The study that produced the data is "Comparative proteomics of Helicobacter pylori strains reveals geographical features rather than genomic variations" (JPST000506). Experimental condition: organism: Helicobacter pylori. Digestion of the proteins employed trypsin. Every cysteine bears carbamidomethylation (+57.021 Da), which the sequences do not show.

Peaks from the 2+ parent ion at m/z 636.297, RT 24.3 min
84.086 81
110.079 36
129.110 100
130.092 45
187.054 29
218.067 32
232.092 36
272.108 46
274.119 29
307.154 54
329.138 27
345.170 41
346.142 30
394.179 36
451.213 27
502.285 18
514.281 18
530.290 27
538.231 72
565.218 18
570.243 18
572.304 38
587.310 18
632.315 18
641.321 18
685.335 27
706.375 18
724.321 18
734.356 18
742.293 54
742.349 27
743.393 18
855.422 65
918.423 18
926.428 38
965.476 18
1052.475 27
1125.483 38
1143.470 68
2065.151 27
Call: KGCALGFSGSCK
Estimated confidence: strong, 90%
Mods: only the fixed ones; Calculated monoisotopic mass: 1270.5798 Da; Backbone bonds with an ion: 5 of 11; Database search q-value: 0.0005; Source protein: Putative beta-lactamase HcpD (hcpD, Q9ZMS0); Species: Helicobacter pylori; Measured neutral mass: 1270.579 Da; Order not fixed by the main ion series: G2-C3, A4-F7, S8-G9, S10-C11
Marked peaks: y5 at 538.231, y11 at 1143.470, y9 at 926.428, b11 at 1125.483, y3 at 394.179, int(SGS) at 232.092, y7-H2O at 724.321, b7 at 734.356